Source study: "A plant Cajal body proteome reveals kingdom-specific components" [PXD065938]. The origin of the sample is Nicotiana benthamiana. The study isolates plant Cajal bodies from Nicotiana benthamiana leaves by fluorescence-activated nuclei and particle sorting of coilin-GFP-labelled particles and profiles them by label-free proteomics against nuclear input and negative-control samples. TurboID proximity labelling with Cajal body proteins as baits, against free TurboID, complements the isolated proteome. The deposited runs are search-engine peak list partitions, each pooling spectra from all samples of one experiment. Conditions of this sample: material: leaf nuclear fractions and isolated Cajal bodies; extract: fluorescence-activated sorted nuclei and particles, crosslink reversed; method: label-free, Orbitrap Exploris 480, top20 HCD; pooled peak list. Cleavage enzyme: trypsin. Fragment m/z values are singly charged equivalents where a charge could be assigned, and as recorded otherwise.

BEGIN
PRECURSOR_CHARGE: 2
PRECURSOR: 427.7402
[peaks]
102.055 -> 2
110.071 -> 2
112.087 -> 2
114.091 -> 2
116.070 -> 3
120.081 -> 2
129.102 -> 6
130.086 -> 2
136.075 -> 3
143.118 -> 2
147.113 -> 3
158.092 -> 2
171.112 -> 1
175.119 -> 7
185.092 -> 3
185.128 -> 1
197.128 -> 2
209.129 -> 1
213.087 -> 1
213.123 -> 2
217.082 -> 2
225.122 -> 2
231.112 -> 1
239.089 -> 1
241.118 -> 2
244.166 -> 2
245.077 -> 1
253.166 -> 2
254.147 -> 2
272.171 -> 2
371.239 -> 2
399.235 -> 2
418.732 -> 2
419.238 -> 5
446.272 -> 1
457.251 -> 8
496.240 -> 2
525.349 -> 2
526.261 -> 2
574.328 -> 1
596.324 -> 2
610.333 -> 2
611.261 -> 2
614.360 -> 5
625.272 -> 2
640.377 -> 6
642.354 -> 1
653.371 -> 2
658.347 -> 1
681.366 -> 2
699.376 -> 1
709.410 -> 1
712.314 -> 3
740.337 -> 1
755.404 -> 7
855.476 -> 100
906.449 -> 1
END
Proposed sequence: none found